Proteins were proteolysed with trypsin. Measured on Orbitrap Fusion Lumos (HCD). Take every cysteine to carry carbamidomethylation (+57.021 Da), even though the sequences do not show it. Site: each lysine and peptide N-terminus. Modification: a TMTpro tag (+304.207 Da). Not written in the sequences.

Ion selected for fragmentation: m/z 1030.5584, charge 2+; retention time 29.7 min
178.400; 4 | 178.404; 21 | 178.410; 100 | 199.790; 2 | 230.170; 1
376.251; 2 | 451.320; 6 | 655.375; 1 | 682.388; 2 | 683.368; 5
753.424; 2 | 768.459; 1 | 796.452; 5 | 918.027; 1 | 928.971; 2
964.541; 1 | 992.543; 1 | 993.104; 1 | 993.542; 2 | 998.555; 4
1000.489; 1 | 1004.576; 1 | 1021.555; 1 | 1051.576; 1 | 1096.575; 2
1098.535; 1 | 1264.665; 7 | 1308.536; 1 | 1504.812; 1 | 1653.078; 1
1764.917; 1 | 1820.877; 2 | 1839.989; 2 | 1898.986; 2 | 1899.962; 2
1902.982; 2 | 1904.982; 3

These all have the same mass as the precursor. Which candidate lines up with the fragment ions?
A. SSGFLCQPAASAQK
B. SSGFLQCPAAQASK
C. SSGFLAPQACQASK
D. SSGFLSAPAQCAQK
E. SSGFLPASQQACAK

The answer is E, SSGFLPASQQACAK.

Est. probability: 99%
Assigned peaks:
- 451.32: y1
- 682.39: y3
- 753.42: y4
- 1096.58: y7
- 1264.67: y9
- 683.37: b4
- 796.45: b5
- 964.54: b7
- 1051.58: b8
- 655.38: a4
- 768.46: a5
- 1021.56: prec-H2O²⁺